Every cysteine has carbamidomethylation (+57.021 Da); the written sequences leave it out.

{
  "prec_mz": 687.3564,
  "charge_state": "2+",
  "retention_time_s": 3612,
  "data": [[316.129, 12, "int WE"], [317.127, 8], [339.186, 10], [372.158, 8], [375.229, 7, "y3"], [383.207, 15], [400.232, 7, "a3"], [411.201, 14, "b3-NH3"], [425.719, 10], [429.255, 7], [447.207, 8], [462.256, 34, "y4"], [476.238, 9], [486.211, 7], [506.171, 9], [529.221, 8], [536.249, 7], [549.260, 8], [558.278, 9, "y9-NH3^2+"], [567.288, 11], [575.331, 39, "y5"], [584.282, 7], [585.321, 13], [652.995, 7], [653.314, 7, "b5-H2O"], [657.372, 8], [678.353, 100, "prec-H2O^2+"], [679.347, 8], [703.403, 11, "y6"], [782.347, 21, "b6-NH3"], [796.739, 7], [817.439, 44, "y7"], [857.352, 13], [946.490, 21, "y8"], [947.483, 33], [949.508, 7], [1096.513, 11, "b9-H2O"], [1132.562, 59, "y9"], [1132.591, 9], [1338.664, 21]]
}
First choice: QLWENQISDLK (near certain, 99%)
PTMs: none
Elemental formula: C61H96N16O20
Monoisotopic mass: 1372.6987 Da
Matched intensity: 61%
Bonds covered: 7 of 10
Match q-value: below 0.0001
Measured neutral mass: 1372.698 Da
Order not fixed by the main ion series: Q1-L2, D9-K11

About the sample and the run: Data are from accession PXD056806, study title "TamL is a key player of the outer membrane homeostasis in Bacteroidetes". Source organism: Flavobacterium johnsoniae. Experimental condition: medium: CYE medium. Proteins were proteolysed with trypsin. Acquired on timsTOF Pro.